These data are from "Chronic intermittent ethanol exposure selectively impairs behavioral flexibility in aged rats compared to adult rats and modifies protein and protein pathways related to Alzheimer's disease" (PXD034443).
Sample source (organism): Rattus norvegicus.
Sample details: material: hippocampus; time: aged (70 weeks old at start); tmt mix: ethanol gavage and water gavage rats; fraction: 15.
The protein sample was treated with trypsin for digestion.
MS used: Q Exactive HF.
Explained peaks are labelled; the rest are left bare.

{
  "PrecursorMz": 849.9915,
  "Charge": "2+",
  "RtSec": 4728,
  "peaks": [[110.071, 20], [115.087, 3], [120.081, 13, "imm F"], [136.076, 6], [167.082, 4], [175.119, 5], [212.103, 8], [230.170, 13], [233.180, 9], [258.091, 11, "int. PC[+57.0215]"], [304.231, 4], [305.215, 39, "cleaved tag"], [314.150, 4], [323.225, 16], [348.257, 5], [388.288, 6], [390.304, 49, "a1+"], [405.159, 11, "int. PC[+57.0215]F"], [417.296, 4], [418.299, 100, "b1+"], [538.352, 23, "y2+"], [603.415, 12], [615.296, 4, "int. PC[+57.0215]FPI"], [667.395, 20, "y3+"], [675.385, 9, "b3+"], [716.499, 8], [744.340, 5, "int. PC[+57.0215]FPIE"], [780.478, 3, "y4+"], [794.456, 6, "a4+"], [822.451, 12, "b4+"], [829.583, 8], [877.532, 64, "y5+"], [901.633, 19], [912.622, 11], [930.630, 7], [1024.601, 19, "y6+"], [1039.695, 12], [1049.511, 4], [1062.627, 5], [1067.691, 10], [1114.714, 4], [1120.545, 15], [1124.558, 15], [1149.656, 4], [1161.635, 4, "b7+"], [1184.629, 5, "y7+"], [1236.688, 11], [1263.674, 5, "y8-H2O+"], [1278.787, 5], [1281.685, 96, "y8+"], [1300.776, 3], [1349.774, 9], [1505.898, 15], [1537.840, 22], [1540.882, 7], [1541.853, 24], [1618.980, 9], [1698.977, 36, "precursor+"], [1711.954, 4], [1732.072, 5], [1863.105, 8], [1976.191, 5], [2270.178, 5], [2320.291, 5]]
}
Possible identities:
1) [+304.2071]-IPC[+57.0215]FPIESK[+304.2071] [0.99]
Molecular formula: C66[13C]14H129N13[15N]4O20S | Mass error: +0.8 ppm | Explained intensity: 59% | Cleavages seen: 7 of 8 | Source protein: Microtubule-associated protein 2 (Map2, P15146) | Location: 759-767 | Precursor neutral mass: 1697.968 Da | Order taken from the database: S8-K9